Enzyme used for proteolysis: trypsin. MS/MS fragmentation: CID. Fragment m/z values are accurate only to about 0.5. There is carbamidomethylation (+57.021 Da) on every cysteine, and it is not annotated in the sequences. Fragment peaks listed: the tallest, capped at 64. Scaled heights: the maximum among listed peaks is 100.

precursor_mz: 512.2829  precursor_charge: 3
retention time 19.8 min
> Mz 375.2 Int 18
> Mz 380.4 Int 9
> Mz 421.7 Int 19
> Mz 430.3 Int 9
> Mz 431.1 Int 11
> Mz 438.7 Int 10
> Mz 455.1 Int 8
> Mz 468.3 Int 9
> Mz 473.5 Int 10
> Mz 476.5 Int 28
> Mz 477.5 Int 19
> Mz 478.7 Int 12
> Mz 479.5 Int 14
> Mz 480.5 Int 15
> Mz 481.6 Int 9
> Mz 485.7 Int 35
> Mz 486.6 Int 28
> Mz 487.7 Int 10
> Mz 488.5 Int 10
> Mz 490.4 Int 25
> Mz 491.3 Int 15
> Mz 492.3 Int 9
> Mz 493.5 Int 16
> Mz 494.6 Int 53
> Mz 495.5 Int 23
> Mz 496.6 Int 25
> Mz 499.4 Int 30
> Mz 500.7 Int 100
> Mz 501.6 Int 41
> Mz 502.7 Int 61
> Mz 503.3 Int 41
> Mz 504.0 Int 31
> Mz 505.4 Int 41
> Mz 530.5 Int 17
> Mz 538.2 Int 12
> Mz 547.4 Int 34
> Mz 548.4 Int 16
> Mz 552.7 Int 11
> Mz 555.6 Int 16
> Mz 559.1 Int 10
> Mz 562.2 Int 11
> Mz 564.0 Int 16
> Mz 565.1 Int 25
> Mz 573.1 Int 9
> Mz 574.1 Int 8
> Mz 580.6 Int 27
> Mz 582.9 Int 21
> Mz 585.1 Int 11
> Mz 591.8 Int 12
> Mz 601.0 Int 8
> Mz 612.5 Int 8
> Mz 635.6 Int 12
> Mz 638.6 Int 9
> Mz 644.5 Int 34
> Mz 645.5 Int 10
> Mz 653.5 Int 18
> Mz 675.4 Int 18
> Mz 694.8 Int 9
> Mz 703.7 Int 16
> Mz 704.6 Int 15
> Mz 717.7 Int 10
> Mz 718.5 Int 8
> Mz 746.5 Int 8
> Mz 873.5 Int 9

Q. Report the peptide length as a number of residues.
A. The peptide is 14 residues long.

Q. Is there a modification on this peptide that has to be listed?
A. The answer is no.

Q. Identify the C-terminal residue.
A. R = arginine.

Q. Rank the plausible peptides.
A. KLEHGPPTQATVTR - firm

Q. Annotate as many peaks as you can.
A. y3 at 375.2; y9²⁺ at 485.7; b9²⁺ at 494.6; b10²⁺ at 530.5; y5 at 547.4; y5 M+1 at 548.4; y11²⁺ at 582.9; y6 at 675.4; y8 at 873.5

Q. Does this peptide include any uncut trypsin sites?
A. 1, C-terminal to K1.

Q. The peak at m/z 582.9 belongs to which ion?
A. For m/z 582.9, the assignment is y11²⁺: the last 11 residues (HGPPTQATVTR), charge 2+.

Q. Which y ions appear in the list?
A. y3, y5, y6, y8, y9 and y11.

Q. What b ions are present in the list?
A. b9 and b10.